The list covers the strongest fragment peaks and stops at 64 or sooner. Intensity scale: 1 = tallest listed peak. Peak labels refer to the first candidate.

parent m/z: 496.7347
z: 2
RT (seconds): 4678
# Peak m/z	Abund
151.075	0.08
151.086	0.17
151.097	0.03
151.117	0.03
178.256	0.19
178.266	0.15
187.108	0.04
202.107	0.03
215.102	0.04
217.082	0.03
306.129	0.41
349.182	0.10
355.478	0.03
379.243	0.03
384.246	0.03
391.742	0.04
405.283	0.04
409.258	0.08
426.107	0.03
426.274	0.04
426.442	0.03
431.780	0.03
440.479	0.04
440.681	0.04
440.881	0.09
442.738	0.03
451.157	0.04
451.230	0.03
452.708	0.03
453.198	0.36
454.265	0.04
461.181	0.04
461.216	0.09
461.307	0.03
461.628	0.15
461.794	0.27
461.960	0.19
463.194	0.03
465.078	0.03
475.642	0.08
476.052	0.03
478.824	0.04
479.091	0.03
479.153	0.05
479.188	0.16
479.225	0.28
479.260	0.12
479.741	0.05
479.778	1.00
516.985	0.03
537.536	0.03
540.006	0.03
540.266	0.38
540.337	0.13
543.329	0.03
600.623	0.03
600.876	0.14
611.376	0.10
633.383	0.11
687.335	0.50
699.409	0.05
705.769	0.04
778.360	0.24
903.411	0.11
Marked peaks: 306.129 = y3, 453.198 = y4, 778.360 = y7, 215.102 = b2, 540.266 = b5, 687.335 = b6, 903.411 = b8, 187.108 = a2
Best hit: DVPDIFSEA
P(correct): 0.75
Observed mass: 991.455 Da

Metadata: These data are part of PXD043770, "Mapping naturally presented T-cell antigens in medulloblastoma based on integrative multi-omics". The sample material stems from Homo sapiens. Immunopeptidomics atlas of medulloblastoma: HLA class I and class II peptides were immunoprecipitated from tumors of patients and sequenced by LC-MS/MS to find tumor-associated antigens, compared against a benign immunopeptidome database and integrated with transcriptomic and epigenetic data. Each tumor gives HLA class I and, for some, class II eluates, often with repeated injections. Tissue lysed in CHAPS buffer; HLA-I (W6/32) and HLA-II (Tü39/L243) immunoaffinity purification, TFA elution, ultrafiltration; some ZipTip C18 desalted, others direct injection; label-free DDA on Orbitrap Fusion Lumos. The sample: material: brain tumor tissue; clinical group: medulloblastoma; extract: HLA class I immunoprecipitation (W6/32). The peptides were analyzed without enzymatic digestion. Mass spectrometer Orbitrap Fusion Lumos, fragmentation CID.